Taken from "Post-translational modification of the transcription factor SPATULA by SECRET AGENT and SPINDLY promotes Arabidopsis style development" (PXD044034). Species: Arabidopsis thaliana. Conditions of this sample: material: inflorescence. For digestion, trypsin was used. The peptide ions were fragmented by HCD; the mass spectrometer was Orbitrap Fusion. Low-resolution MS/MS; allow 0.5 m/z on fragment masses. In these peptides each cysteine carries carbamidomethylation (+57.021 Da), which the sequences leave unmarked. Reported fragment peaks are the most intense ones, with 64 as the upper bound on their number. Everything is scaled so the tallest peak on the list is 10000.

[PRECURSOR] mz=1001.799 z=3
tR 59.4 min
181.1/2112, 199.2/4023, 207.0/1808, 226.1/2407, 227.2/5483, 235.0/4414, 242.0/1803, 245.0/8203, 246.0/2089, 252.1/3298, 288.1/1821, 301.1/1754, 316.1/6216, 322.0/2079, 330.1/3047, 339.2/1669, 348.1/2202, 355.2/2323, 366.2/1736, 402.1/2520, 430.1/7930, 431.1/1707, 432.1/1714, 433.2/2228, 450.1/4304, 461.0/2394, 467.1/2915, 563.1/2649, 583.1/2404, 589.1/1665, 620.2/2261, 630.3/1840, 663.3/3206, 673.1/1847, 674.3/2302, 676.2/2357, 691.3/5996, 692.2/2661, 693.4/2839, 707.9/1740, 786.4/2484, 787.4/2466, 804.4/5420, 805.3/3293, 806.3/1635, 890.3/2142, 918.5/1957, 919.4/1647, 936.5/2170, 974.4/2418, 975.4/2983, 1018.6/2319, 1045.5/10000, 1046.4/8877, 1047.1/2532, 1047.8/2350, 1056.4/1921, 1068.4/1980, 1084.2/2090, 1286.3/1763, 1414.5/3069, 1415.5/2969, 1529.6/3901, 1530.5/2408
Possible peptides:
* ILQPHSQIGAPM(ox)ANPSYLCYYHN(deam)SQP	about even, 55%
* ILQPHSQIGAPM(ox)ANPSYLCYYHNSQ(deam)P	less likely, 20%
* ILQPHSQIGAPM(ox)ADPSYLCYYHNSQP	less likely, 5%
Measured neutral mass: 3002.375 Da
Matched peaks, assuming the first: 199.2 a2, 226.1 y2-H2O, 227.2 b2, 355.2 b3, 583.1 y5, 676.2 b6, 786.4 b15++ or b7-H2O, 804.4 b7, 805.3 b7 M+1, 974.4 b9, 1045.5 b10, 1529.6 y12, 1530.5 y12 M+1